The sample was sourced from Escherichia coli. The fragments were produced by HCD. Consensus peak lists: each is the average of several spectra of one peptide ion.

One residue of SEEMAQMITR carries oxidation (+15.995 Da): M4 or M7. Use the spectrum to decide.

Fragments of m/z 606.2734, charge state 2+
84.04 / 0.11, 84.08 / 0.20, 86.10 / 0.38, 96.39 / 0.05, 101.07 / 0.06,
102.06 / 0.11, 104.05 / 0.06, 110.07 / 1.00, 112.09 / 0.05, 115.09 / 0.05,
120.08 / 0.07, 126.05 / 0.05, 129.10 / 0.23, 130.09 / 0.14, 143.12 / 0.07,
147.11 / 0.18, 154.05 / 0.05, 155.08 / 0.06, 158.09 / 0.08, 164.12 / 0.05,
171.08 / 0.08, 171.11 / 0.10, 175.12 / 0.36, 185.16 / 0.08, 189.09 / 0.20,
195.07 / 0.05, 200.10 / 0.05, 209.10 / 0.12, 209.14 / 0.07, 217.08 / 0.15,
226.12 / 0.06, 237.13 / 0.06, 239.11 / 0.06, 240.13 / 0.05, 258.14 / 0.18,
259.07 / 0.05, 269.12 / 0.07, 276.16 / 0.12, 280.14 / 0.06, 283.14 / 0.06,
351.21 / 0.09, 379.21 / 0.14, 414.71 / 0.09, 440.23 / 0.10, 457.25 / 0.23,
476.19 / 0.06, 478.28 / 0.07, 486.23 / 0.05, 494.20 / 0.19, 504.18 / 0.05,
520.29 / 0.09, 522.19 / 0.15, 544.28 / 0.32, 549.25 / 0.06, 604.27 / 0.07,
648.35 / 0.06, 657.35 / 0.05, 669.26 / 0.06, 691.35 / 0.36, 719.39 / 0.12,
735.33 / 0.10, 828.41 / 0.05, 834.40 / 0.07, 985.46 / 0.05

Placement on M4 fits y4 at 520.29, y5 at 648.35 and y6 at 719.39; placement on M7 does not. Assigned site M4: SEEM(ox)AQMITR.

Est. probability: 99%
Explained peaks: 86.10 is imm(L/I); 175.12 is y1; 189.09 is a2; 217.08 is b2; 719.39 is y6; 102.06 is imm(E); 84.04 is imm(E-H2O); 520.29 is y4; 158.09 is y1-NH3; 648.35 is y5; 101.07 is imm(Q); 476.19 is int EM(ox)AQ; 104.05 is imm(M); 112.09 is imm(R-NH3)